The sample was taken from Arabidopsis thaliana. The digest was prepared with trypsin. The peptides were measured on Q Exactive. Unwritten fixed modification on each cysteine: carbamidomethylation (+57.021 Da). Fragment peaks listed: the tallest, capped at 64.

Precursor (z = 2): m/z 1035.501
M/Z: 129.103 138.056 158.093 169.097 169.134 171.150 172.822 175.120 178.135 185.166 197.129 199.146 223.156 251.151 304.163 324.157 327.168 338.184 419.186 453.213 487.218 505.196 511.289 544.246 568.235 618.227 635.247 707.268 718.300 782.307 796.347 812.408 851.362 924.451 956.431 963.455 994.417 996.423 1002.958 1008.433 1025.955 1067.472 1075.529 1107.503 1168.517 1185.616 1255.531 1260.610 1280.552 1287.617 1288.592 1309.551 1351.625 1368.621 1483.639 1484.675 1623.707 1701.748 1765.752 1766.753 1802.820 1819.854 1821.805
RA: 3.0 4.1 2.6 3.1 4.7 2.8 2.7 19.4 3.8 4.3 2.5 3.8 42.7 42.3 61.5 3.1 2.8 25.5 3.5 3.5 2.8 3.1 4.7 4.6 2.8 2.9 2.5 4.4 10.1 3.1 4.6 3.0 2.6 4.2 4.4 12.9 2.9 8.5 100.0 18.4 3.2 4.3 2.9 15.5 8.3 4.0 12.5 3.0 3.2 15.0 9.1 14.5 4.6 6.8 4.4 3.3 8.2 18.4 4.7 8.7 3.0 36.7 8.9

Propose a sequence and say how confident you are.
HLPVSNISDVPDLDDDYR
P(correct): 99%

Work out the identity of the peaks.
{"158.093": "y1-NH3", "175.120": "y1", "223.156": "a2", "251.151": "b2", "338.184": "y2", "453.213": "y3", "511.289": "internal PVSNI", "568.235": "y4", "796.347": "y6", "1008.433": "y8", "1107.503": "y9", "1309.551": "y11", "1623.707": "y14", "1802.820": "y16-NH3", "1819.854": "y16"}

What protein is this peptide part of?
1-aminocyclopropane-1-carboxylate oxidase 4 (ACO4, Q06588), residues 94 to 111.

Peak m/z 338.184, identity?
m/z: 338.184 | Ion: y2 | Description: the last 2 residues (YR), charge 1+